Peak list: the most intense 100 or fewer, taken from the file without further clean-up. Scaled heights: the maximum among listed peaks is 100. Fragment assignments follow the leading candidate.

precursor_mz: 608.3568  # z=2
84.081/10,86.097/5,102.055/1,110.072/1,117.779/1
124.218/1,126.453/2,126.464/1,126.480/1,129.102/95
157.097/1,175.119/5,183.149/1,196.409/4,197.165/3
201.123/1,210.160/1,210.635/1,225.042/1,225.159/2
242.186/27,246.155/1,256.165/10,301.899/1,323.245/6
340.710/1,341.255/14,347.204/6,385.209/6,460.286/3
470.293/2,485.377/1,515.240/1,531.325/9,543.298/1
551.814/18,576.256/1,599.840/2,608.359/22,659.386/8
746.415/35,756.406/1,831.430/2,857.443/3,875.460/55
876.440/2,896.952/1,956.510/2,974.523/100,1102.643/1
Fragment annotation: Imm-K-NH3 = 84.081; Imm-L/I = 86.097; Imm-E = 102.055; y1 = 175.119; b2-NH3 = 225.159; b2 = 242.186; y2 = 246.155; b3-H2O = 323.245; b3 = 341.255; y3 = 347.204; y4 = 460.286; b4 = 470.293; y5 = 531.325; y10-NH3 2+ = 543.298; y10 2+ = 551.814; precursor-NH3 2+ = 599.840; precursor 2+ = 608.359; y6 = 659.386; y7 = 746.415; y8-H2O = 857.443; y8 = 875.460; y9-H2O = 956.510; y9 = 974.523
Interpretation: LKVESQAITAR, probability 0.99
Modifications: none; Intensity explained: 71%; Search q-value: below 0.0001; From protein: Uncharacterized protein (SMACR_07064, A0A8S9A0S4)

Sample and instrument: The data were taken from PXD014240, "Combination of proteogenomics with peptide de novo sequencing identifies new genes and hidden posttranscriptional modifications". The specimen is from Sordaria macrospora. Recorded for this sample: strain: R19027 (wild type); genotype: wild type; genome: PRJNA391581; material: mycelium; time: 7 days; medium: BMM liquid medium; method: trypsin digestion, pH 8. The protease here was trypsin.